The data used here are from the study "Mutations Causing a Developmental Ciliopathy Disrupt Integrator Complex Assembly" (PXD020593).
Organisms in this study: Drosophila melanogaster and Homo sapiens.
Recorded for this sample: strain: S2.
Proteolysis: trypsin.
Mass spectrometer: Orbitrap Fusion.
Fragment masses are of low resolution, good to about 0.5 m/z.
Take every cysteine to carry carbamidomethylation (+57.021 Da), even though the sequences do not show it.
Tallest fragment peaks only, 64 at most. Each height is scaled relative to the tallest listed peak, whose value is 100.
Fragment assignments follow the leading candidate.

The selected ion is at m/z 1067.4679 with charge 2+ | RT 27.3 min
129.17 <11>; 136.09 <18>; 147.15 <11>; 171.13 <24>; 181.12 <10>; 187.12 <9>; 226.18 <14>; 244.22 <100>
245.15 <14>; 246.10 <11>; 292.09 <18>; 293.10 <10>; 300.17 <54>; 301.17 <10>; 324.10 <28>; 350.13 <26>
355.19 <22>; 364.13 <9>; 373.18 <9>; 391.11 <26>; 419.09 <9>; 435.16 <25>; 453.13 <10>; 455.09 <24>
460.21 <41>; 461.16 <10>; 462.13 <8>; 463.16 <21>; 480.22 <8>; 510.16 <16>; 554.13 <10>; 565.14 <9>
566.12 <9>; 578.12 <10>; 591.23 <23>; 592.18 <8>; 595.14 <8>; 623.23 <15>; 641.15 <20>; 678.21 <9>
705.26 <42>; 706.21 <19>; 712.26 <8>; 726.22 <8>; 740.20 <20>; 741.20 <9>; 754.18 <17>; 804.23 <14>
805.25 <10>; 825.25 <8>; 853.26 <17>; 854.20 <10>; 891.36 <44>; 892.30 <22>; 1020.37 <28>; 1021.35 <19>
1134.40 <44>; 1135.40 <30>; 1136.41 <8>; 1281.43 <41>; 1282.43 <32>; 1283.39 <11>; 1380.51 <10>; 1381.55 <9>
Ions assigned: y1 at 147.15 | y2 at 244.22 | y3 at 373.18 | y4 at 460.21 | y5 at 591.23 | y6 at 705.26 | y7 at 804.23 | y8 at 891.36 | y9 at 1020.37 | y10 at 1134.40 | y11 at 1281.43 | y11++ at 641.15 | y12 at 1380.51 | b2 at 171.13 | b3 at 300.17 | b4 at 463.16 | b5 at 623.23 | b6 at 754.18 | b7 at 853.26 | y2-H2O at 226.18 | y3-H2O at 355.19 | a4 at 435.16 | a5 at 595.14 | a6 at 726.22 | a7 at 825.25 | Imm-Y at 136.09 | y4 M+1 at 461.16 | y5 M+1 at 592.18 | y6 M+1 at 706.21 | b7 M+1 at 854.20 | y8 M+1 at 892.30 | y9 M+1 at 1021.35 | y10 M+1 at 1135.40 | y11 M+1 at 1282.43 | y12 M+1 at 1381.55
What it could be:
1. IGEYCMVFNESVNMSEPK (99%)
Modified residues: only the fixed ones; Chemical formula: C91H140N22O31S3; Monoisotopic mass: 2132.9217 Da; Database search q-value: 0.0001; From protein: SOSS complex subunit B homolog (CG5181, Q9VM17); Species: Drosophila melanogaster; Measured neutral mass: 2132.921 Da; Residues the ladder does not order: I1-G2